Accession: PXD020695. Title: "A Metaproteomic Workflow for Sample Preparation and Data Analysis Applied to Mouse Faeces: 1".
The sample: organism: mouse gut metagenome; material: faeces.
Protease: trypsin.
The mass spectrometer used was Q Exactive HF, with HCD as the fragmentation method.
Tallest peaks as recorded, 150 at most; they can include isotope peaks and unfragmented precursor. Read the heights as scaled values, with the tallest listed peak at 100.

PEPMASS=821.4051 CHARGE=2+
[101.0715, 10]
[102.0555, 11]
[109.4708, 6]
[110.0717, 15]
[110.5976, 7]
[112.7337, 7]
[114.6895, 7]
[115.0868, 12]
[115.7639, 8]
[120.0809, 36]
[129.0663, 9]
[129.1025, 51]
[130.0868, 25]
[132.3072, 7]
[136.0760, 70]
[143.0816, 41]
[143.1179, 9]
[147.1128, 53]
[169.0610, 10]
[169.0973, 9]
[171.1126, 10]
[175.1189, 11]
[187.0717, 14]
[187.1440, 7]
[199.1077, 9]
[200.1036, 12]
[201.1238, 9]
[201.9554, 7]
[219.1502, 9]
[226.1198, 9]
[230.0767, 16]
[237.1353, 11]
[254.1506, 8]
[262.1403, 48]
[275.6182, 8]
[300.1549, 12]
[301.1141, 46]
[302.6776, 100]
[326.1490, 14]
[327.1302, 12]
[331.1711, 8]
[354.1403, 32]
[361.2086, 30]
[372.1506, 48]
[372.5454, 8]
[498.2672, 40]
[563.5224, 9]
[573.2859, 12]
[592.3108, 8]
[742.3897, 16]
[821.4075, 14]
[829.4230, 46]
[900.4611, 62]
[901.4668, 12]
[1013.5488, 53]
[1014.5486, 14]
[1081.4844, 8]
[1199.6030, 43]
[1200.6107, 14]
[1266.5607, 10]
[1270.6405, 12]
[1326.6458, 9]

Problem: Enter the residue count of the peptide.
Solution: Peptide length = 17 residues.

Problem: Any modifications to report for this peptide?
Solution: None.

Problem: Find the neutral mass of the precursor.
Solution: The value is 1640.796 Da, the product of (m/z − 1.00728) and 2.

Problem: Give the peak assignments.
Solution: y1 = 147.11, y2 = 262.14, y3 = 361.21, y4 = 498.27, y6 = 742.39, y7 = 829.42, y8 = 900.46, y9 = 1013.55, y11 = 1199.60, y12 = 1270.64, b2 = 143.08, b3 = 200.10, b5 = 372.15, y1-18 = 129.10, y1-17 = 130.09, b5-18 = 354.14, a2 = 115.09, internal-AG-28 = 101.07, internal-AG = 129.07, internal-DA = 187.07, internal-GGD = 230.08, internal-HV = 237.14, internal-GEL = 300.15, internal-AGGD = 301.11, E immonium = 102.06, H immonium = 110.07, y8 13C = 901.47, y9 13C = 1014.55, y11 13C = 1200.61

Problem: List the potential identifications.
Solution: AAGGDAGELASMLHVDK
P(correct): 0.99